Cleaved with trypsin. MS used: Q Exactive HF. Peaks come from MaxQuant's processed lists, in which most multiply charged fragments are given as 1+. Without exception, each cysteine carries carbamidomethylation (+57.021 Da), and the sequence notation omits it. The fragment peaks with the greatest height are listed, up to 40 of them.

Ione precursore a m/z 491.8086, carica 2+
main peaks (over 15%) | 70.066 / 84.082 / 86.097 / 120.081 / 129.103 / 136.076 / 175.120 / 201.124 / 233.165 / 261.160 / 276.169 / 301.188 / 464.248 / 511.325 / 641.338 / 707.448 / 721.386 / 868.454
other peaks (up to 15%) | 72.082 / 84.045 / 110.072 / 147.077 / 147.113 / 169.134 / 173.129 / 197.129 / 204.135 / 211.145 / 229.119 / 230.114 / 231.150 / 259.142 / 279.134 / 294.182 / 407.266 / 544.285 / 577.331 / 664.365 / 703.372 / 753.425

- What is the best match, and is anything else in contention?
  KFPVPLPGK
Certainty: almost certain

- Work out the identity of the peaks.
  immonium P (70.066), immonium V (72.082), immonium K-NH3 (84.082), immonium L/I (86.097), immonium F (120.081), y1-H2O (129.103), y1 (147.113), y2 (204.135), b2-NH3 (259.142), b2 (276.169), int. PVP (294.182), y3 (301.188), int. PVPL (407.266), y5 (511.325), y7 (707.448)

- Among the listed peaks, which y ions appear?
  y1, y2, y3, y5 and y7.

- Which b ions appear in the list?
  b2.

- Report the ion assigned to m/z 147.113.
  m/z 147.113 is labelled y1, which refers to the last residue (K), charge 1+.

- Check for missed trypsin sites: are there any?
  The number of missed sites is 1: after K1.